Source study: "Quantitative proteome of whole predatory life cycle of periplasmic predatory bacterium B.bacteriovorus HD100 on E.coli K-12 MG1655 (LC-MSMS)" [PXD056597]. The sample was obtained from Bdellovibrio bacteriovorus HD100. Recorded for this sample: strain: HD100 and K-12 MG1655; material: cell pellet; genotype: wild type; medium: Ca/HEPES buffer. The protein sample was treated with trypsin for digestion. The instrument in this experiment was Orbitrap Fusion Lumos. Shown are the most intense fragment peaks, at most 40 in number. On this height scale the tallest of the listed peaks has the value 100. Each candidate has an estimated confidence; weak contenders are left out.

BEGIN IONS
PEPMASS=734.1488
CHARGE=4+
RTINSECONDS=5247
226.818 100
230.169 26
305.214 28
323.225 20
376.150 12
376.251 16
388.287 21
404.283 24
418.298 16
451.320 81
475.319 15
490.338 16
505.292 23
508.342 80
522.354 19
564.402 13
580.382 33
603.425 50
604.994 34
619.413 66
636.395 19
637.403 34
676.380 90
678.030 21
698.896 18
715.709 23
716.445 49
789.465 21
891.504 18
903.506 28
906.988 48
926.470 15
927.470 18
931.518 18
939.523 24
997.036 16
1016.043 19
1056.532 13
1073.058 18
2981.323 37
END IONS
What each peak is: whole tag 305.21, b1 404.28, b2 475.32, b14^3+ 604.99, y6 676.38, b17^3+ 715.71, y7 789.47, y8 903.51, b14^2+ 906.99, y17^2+ 939.52, y18^2+ 997.04, b16^2+ 1016.04, b7 1056.53, b17^2+ 1073.06
Interpretation: [TMTpro]-VAQNSHDYRPLGLGFANLGSLLMR [90%]
PTMs: a TMTpro tag on the N-terminus; Monoisotopic mass: 2932.5666 Da; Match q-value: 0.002; Stretches of unproven order: Q3-H6, Y8-G14, F15-A16, G19-R24